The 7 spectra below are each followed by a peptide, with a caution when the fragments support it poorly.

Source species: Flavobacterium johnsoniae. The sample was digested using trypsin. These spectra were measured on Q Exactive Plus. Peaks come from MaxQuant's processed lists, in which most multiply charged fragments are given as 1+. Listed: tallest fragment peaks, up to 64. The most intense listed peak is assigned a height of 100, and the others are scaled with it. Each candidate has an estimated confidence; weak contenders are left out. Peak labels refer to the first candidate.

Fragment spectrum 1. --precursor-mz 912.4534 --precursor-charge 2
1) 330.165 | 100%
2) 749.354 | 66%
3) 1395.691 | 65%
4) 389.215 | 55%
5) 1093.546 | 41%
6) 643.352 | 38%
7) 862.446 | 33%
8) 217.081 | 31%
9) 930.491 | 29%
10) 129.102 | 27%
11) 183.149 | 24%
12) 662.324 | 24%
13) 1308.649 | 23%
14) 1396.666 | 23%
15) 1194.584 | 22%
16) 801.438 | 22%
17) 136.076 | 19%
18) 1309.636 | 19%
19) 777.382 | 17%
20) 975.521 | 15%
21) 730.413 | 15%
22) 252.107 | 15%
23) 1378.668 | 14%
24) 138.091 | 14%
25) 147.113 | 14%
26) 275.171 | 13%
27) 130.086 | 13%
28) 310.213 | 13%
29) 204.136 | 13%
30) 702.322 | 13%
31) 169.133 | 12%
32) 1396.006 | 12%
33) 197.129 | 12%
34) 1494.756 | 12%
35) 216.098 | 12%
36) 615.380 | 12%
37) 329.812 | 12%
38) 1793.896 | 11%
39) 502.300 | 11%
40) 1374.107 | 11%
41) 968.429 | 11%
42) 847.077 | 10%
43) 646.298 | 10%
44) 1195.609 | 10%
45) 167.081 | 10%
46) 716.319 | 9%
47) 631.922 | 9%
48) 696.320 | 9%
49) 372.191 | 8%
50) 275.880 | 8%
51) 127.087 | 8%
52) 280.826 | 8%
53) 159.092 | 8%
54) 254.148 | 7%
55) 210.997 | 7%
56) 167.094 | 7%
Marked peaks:
  147.113 y1+
  204.136 y2+
  275.171 y3+
  389.215 y4+
  502.300 y5+
  615.380 y6+
  730.413 y7+
  801.438 y8+
  930.491 y9+
  1093.546 y10+
  1194.584 y11+
  1308.649 y12+
  1395.691 y13+
  1494.756 y14+
  217.081 b2+
  330.165 b3+
  129.102 y1-H2O+
  130.086 y1-NH3+
  372.191 y4-NH3+
  1378.668 y13-NH3+
  216.098 NT internal
  136.076 imm(Y)
Shortlist:
#1 TDIVSNTYEADLINAGK	very high, 99%

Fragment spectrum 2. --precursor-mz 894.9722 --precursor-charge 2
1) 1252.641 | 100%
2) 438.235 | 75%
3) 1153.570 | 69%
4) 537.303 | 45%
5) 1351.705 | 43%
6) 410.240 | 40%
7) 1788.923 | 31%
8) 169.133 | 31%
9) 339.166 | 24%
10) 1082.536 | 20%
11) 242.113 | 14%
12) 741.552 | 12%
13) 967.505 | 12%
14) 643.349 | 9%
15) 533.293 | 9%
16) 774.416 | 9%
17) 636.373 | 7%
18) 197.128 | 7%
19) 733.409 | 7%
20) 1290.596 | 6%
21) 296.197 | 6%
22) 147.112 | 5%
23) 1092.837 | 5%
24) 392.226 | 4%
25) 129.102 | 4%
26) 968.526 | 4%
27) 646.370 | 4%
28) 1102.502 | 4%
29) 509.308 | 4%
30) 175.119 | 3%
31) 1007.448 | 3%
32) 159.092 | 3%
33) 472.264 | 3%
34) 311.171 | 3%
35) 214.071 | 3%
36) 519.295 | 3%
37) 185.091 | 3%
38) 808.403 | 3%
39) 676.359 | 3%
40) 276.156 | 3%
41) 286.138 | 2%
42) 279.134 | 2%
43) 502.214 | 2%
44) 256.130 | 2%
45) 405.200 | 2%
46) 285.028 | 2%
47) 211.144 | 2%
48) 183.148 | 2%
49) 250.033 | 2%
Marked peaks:
  147.112 y1+
  276.156 y2+
  405.200 y3+
  533.293 y4+
  646.370 y5+
  733.409 y6+
  967.505 y8+
  1082.536 y9+
  1153.570 y10+
  1252.641 y11+
  1351.705 y12+
  676.359 y12++
  774.416 y14++
  185.091 b2+
  242.113 b3+
  339.166 b4+
  438.235 b5+
  537.303 b6+
  636.373 b7+
  129.102 y1-H2O+
  519.295 b6-H2O+
  311.171 a4+
  410.240 a5+
  509.308 a6+
  169.133 PV-CO internal
  197.128 PV internal
  286.138 VAD internal
  296.197 PVV internal
Shortlist:
#1 [Formyl]-VGGPVVVADAYSLKEEK	high, 90%

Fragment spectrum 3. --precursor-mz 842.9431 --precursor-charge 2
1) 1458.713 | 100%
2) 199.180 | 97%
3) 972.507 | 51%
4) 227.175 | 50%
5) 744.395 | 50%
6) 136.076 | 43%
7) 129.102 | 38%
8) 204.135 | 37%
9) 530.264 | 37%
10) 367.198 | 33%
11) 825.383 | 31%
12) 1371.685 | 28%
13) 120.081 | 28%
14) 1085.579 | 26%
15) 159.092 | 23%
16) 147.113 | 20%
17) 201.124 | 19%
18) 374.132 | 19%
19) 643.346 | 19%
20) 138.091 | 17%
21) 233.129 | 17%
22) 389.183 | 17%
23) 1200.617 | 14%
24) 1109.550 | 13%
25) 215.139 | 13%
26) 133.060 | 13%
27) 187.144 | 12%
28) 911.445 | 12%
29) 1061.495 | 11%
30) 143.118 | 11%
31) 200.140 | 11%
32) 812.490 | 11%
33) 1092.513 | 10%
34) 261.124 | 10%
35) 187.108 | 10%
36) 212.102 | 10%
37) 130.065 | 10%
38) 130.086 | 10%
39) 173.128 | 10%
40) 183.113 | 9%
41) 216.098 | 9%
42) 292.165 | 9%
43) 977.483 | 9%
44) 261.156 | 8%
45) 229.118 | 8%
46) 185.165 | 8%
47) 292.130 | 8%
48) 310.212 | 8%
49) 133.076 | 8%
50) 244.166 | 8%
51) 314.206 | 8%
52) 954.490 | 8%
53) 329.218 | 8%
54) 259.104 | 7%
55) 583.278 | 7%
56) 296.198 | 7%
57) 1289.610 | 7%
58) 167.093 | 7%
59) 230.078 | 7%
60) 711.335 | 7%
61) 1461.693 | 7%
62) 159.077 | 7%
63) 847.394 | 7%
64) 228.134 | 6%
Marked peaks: -
Shortlist: unidentified

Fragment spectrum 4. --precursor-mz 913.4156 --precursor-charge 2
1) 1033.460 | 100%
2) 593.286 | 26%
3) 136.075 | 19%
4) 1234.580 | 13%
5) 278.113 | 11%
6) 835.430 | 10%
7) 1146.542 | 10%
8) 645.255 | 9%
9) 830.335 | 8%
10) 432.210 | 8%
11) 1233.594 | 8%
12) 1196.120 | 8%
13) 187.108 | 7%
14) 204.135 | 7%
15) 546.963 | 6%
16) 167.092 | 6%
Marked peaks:
  204.135 y2+
  593.286 y5+
  1033.460 y9+
  1146.542 y10+
  1233.594 y11+
  187.108 b2+
  278.113 YN internal
  136.075 imm(Y)
Shortlist:
#1 SVYNESLPDNNPYEGK	high, 90%

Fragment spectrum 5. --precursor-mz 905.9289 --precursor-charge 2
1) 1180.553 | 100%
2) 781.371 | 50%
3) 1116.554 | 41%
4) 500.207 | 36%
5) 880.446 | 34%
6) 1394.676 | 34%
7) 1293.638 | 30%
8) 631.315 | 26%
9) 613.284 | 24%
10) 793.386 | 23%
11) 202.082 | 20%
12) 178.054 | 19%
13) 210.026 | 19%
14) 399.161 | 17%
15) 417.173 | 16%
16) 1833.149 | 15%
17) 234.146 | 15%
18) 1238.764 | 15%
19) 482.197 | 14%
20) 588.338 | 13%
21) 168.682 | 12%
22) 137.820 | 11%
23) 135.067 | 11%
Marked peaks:
  234.146 y2+
  781.371 y7+
  880.446 y8+
  1180.553 y10+
  1293.638 y11+
  1394.676 y12+
  202.082 b2+
  417.173 b4+
  588.338 y6-CH4SO+
  1116.554 y10-CH4SO+
  399.161 b4-H2O+
  500.207 b5-H2O+
Shortlist:
#1 SNNTTID[Carbamidomethyl]QVESM[Oxidation]ALSK	low, 40%

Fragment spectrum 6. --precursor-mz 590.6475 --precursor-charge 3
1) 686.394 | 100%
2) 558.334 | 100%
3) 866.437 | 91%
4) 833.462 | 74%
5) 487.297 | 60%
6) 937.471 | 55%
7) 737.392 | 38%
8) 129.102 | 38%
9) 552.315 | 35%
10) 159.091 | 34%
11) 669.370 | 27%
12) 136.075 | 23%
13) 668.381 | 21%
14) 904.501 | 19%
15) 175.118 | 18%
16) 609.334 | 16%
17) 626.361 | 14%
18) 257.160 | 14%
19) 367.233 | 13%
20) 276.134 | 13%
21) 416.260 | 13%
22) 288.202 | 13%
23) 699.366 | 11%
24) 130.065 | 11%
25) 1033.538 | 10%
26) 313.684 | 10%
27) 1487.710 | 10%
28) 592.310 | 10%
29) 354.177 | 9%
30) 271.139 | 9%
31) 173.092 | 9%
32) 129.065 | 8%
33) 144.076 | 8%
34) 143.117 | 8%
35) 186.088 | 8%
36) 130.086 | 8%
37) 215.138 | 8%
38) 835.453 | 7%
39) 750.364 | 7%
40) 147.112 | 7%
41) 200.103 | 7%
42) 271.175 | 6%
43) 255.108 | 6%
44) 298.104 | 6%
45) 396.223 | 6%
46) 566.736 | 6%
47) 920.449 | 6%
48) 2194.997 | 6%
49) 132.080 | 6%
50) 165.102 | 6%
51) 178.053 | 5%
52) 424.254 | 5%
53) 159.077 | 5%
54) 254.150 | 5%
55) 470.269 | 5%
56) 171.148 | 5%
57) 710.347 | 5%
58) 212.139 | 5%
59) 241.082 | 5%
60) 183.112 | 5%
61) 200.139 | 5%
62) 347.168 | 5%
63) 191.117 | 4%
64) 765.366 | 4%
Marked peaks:
  175.118 y1+
  288.202 y2+
  416.260 y3+
  487.297 y4+
  558.334 y5+
  686.394 y6+
  833.462 y7+
  904.501 y8+
  1033.538 y9+
  254.150 b2+
  367.233 b3+
  424.254 b4+
  552.315 b5+
  609.334 b6+
  737.392 b7+
  866.437 b8+
  937.471 b9+
  271.175 y2-NH3+
  470.269 y4-NH3+
  669.370 y6-NH3+
  592.310 b6-NH3+
  920.449 b9-NH3+
  129.102 a1+
  186.088 GQ internal
  200.103 QA internal
  271.139 QAA internal
  276.134 FQ internal
  347.168 AFQ internal
  396.223 PIGQ internal
Shortlist:
#1 [Carbamidomethyl]-VPIGQGQEAFQAAQLR	moderate, 75%

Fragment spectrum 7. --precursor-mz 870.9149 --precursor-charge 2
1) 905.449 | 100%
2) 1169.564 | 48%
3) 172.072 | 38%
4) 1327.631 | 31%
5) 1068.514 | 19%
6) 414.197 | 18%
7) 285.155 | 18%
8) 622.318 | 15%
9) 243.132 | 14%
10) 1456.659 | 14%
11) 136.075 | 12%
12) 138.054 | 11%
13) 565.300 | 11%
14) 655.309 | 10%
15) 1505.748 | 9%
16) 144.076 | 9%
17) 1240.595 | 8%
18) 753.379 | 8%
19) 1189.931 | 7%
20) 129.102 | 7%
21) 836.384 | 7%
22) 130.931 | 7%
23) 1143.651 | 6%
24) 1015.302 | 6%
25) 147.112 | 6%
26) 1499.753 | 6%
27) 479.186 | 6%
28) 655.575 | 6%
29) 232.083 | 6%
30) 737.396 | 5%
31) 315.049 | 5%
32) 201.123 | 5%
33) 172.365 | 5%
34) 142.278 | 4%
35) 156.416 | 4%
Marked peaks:
  147.112 y1+
  565.300 y5+
  622.318 y6+
  905.449 y8+
  1068.514 y9+
  1169.564 y10+
  1240.595 y11+
  1327.631 y12+
  1456.659 y13+
  172.072 b2+
  285.155 b3+
  414.197 b4+
  836.384 b8+
  129.102 y1-H2O+
  655.309 b7-H2O+
  144.076 a2+
  243.132 LE internal
  136.075 imm(Y)
Shortlist:
#1 [Carbamidomethyl]-GGLESATYPWGGPYTK	moderate, 70%